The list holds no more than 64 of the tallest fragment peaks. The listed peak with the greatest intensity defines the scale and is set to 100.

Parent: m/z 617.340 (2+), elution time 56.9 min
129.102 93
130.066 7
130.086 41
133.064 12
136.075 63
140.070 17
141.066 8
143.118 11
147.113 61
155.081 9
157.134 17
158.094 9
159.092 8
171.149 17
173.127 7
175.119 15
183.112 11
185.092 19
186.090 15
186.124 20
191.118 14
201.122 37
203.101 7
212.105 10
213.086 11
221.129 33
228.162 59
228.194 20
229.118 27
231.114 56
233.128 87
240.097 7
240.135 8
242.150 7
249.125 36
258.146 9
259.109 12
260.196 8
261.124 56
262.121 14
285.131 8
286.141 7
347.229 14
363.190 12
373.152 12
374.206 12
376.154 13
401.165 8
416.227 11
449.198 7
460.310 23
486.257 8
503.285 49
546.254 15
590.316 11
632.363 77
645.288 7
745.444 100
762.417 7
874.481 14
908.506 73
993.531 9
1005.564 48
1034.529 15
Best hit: IDPYLGDISLK, probability 99%
Monoisotopic mass: 1232.6653 Da; Matched intensity: 60%; Cleavages seen: 8 of 10; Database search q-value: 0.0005; Protein: Protocadherin Fat 2 (FAT2, Q9NYQ8)
Fragment ions: 745.44 -> y7, 129.10 -> y1-18, 233.13 -> PY-28 internal, 632.36 -> y6, 908.51 -> y8, 136.08 -> immonium Y, 147.11 -> y1, 261.12 -> PY internal, 503.29 -> y9^2, 1005.56 -> y9, 130.09 -> y1-17, 201.12 -> a2, 229.12 -> b2, 460.31 -> y4, 185.09 -> DP-28 internal, 546.25 -> PYLGD internal, 347.23 -> y3, 374.21 -> PYL internal, 213.09 -> DP internal, 260.20 -> y2, 286.14 -> LGD internal

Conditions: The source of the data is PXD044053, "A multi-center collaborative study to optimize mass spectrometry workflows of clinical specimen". The sample comes from Homo sapiens. The protein sample was treated with trypsin for digestion. Fragmentation mode: HCD.